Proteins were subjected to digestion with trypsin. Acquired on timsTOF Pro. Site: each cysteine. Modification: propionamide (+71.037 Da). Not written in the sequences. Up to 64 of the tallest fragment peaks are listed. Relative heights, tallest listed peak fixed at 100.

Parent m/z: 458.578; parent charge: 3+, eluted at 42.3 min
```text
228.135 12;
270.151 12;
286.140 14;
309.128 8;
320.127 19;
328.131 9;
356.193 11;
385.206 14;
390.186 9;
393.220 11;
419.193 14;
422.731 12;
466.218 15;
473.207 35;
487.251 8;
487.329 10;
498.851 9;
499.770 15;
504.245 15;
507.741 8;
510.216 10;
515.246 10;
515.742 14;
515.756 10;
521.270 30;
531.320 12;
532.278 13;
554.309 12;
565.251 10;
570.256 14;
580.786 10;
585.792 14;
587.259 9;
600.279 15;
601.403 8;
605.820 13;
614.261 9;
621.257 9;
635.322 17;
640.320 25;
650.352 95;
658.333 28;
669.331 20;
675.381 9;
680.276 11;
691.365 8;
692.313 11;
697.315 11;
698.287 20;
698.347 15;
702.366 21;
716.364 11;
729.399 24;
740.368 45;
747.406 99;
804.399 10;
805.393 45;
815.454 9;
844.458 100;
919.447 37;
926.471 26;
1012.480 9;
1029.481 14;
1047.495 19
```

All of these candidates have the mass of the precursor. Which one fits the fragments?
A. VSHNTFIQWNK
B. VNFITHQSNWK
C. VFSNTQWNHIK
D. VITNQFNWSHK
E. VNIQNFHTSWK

It's E: VNIQNFHTSWK. Matched b and y ions by option: 0 for A, 1 for B, 1 for C, 0 for D and 7 for E.

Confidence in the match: 0.90
Peak identities:
521.270	y4+
658.333	y5+
805.393	y6+
919.447	y7+
1047.495	y8+
580.786	y9++
716.364	b6+
504.245	y4-NH3+
640.320	y5-H2O+
1029.481	y8-H2O+
515.246	y8-H2O++
515.742	y8-NH3++
698.347	b6-H2O+
356.193	NIQ internal